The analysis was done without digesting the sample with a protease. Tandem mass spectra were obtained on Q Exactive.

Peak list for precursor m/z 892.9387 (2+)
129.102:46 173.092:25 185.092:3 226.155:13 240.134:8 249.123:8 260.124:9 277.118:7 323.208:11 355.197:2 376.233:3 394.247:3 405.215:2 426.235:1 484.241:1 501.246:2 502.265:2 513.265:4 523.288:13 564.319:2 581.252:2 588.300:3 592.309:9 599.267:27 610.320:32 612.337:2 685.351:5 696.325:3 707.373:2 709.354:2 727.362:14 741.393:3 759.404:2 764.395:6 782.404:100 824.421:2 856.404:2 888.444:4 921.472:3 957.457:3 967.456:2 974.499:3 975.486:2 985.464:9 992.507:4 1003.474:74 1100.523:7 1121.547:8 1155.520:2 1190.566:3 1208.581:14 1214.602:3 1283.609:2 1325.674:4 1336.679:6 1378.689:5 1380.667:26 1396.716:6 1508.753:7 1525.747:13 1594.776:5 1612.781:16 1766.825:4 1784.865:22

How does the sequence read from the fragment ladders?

Since the precursor at m/z 892.9387 has charge 2+, its neutral mass is 1783.863 Da.

In the y series, reading runs from the C-terminus and begins at water plus a proton (19.018):
y2 173.092: +154.074 = a gap consistent with G + P
y3 260.124: +87.032 = S
y? 588.300: +328.176 = an unresolved gap
y? 685.351: +97.051 = P
y? 782.404: +97.053 = P
y? 1155.520: +373.116 = an unresolved gap
y? 1283.609: +128.089 = K
y? 1380.667: +97.058 = P
y? 1508.753: +128.086 = K
Last y ion to MH+: 276.12 = a gap consistent with E + F

Reading the b ions from the N-terminus, with a proton (1.007) as the start:
b2 277.118: +276.111 = a gap consistent with E + F
b3 405.215: +128.097 = K
b4 502.265: +97.050 = P
b6 759.404: +257.139 = a gap consistent with E + K, or R + T
b7 888.444: +129.040 = E
b8 1003.474: +115.030 = D
b9 1100.523: +97.049 = P
b11 1325.674: +225.151 = a gap consistent with K + P
b12 1396.716: +71.042 = A
b13 1525.747: +129.031 = E
b14 1612.781: +87.034 = S
From the last b ion to the whole peptide (MH+ - H2O): 154.08 = a gap consistent with G + P

Joining the ladders at b 759.404 and y 1155.520: 129.05 = E
Joining the ladders at b 1325.674 and y 588.300: 128.10 = K

Combined: [276.111]KPKEEDPPKAES[154.074]. These steps give only the mass of each gap.

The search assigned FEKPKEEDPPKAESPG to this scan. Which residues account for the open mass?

The gap of 276.111 is FE, calculated 276.111.
The gap of 154.074 is PG, calculated 154.074.
Calculated mass 1783.863 Da; observed 1783.863 Da.

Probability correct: 99%
Peak assignments: y2 (173.092), int(SP) (185.092), int(KP) (226.155), a2 (249.123), y3 (260.124), b2 (277.118), int(PPK) (323.208), int(EKP) (355.197), int(PPKA) (394.247), b3 (405.215), int(PKAE) (426.235), int(PKEE) (484.241), b4 (502.265), int(PKAES) (513.265), int(PPKAE) (523.288), y6 (588.300), int(PKEED) (599.267), int(PPKAES) (610.320), y7 (685.351), b6-H2O (741.393), b6 (759.404), y8-H2O (764.395), y8 (782.404), b7 (888.444), b8-H2O (985.464), b8 (1003.474), b9 (1100.523), y11 (1155.520), y12 (1283.609), b11 (1325.674), b12-H2O (1378.689), y13 (1380.667), b12 (1396.716), y14 (1508.753), b13 (1525.747), b14-H2O (1594.776), b14 (1612.781), precursor (1784.865)